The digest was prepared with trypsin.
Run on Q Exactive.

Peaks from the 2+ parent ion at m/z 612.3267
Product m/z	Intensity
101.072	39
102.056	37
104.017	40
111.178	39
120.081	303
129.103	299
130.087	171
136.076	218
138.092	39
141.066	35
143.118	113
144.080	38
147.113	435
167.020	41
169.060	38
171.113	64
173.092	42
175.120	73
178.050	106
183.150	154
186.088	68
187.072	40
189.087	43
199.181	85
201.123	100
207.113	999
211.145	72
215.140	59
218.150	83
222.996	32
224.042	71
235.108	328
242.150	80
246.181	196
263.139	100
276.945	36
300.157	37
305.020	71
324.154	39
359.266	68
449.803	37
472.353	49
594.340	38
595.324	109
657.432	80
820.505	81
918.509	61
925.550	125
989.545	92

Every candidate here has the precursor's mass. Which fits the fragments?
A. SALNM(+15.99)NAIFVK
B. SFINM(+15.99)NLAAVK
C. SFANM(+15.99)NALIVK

Answer: C (SFANM(+15.99)NALIVK).

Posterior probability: 0.99
Marked peaks:
147.113 y1 +K
246.181 y2 +V
359.266 y3 +I
472.353 y4 +L
657.432 y6 +NA
918.509 y8 +NM(+15.99)
989.545 y9 +A
235.108 b2 +SF
129.103 y1-H2O
130.087 y1-NH3
925.550 y9-CH4SO
207.113 a2
186.088 internal-AN
120.081 F immonium